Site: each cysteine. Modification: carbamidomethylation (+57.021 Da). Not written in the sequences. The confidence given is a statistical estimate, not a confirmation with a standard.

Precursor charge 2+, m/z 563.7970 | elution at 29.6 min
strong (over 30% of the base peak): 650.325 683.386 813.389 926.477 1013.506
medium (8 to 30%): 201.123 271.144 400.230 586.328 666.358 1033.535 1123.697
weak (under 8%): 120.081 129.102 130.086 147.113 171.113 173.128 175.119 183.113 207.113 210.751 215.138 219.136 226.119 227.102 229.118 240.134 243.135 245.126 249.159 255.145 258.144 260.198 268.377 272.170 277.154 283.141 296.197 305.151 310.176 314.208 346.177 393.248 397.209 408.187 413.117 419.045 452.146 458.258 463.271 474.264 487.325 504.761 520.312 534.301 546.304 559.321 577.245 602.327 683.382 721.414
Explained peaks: y7 = 813.389; y9 = 1013.506; y6 = 650.325; y8 = 926.477; b2 = 201.123; y4 = 400.230; y2-NH3 = 255.145; a2 = 173.128; y1 = 175.119; b3-H2O = 296.197; b2-H2O = 183.113; int. LY = 277.154; int. LY-CO = 249.159; int. GAP = 226.119; y2 = 272.170; b3 = 314.208
What it could be: {"ISLYSYGAPR": "confident, 99%"}
Modified residues: none; Elemental formula: C52H79N13O15; Calculated monoisotopic mass: 1125.5819 Da; Intensity explained: 62%; Bonds covered: 7 of 9; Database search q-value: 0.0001; Protein match: Fungal lipase-type domain-containing protein (CHLRE_01g002400v5, A0A2K3E4U8); Organism: Chlamydomonas reinhardtii; Neutral mass: 1125.579 Da; Residues the ladder does not order: S5-Y6, G7-A8

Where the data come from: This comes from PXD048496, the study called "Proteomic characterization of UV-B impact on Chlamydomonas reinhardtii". Source species: Chlamydomonas reinhardtii. Experimental condition: material: cells, membrane-enriched pellet; treatment: UV-B; time: 16 h; medium: High Salt Medium. Digestion protease: trypsin. Source instrument: Q Exactive HF.